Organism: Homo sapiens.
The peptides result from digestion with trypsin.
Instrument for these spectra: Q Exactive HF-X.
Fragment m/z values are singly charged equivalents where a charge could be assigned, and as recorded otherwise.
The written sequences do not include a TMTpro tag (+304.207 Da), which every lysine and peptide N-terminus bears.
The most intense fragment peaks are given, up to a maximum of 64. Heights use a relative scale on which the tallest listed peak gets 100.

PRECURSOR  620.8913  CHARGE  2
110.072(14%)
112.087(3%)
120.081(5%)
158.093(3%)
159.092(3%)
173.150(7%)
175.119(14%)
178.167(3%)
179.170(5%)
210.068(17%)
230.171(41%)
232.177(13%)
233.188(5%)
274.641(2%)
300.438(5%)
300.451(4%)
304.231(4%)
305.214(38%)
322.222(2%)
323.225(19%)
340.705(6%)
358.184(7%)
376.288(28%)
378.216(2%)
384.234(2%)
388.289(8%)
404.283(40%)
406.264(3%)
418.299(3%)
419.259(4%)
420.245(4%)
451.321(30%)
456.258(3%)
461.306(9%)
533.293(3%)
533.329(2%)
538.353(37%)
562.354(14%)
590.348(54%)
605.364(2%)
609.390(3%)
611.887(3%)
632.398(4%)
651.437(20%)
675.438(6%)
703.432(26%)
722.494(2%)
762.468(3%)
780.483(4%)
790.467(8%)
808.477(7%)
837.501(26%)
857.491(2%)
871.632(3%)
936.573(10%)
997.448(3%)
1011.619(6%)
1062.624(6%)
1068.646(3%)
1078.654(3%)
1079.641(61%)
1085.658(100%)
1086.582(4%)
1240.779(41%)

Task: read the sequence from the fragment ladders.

The precursor at m/z 620.8913 with charge 2+ has a neutral mass of 1239.768 Da.

y series, C-terminal end first, starting from the mass of water plus a proton (19.018):
y1 175.119: +156.101 = R
y? 538.353: +363.234 = a stretch of undetermined residues
y? 651.437: +113.084 = L/I
y? 780.483: +129.046 = E
y? 837.501: +57.018 = G
From the final y ion to the full peptide (MH+): 403.27 = V with the terminal +304.21

b fragments, read from the N-terminus, starting with one proton (1.007):
b1 404.283: +403.276 = V with the terminal +304.21
b2 461.306: +57.023 = G
b3 590.348: +129.042 = E
b4 703.432: +113.084 = L/I

What the steps support is VGEL[363.234 Da]R; they leave the rest open. Leu and Ile weigh the same, so both are written L.

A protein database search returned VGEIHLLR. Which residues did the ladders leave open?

HLL weighs 363.227, for the gap of 363.234.
Whole peptide: calculated 1239.762 Da, measured 1239.768.

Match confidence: highly likely
Peak identities: 110.072 -> immonium H | 112.087 -> immonium R-NH3 | 158.093 -> y1-NH3 | 175.119 -> y1 | 305.214 -> tag ion | 376.288 -> a1 | 404.283 -> b1 | 419.259 -> y7^2+ | 461.306 -> b2 | 538.353 -> y4 | 562.354 -> a3 | 590.348 -> b3 | 611.887 -> precursor-H2O^2+ | 651.437 -> y5 | 675.438 -> a4 | 703.432 -> b4 | 762.468 -> y6-H2O | 780.483 -> y6 | 837.501 -> y7 | 1240.779 -> precursor